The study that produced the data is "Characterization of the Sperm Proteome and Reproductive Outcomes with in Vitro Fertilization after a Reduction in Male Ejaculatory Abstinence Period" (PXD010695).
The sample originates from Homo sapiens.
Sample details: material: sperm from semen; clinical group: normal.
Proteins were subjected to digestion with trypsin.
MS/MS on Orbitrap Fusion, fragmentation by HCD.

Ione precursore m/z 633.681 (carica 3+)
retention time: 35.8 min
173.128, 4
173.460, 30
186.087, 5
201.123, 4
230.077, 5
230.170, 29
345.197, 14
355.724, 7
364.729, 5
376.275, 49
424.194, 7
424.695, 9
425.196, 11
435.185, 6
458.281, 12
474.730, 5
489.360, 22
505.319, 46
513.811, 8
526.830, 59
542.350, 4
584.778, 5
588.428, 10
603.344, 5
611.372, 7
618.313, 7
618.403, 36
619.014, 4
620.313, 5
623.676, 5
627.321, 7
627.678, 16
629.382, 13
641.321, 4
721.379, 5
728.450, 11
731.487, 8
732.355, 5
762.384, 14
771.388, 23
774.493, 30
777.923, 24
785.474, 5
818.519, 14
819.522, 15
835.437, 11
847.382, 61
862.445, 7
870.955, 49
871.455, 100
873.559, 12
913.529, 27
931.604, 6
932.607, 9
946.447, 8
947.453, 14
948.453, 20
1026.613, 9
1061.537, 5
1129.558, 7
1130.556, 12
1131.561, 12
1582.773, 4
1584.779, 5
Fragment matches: none
Possible identities: none found
Observed mass: 1898.021 Da